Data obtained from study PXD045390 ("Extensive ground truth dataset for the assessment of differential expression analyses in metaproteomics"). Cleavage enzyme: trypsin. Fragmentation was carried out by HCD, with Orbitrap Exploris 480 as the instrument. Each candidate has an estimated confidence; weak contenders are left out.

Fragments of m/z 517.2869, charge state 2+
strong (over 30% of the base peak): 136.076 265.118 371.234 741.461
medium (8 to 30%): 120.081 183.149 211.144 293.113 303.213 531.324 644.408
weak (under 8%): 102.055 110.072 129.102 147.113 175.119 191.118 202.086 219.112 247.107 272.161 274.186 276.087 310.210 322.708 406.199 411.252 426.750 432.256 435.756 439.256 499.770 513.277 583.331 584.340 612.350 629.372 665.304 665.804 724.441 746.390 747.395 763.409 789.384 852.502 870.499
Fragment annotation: y1 (175.119), y2 (303.213), y3 (432.256), y4 (531.324), y5 (644.408), y5++ (322.708), y6 (741.461), y6++ (371.234), y7 (870.499), y7++ (435.756), b2 (293.113), y6-NH3 (724.441), y7-H2O++ (426.750), a2 (265.118), internal-PL-CO (183.149), internal-PL (211.144), internal-PLV (310.210), internal-EPLV (439.256), immonium E (102.055), immonium Y (136.076)
Rank 1: YEPLVEKR (0.99)
Modified residues: none | Chemical formula: C47H76N12O14 | Error: -1.1 ppm | Share of listed intensity explained: 85% | Backbone bonds with an ion: 7 of 7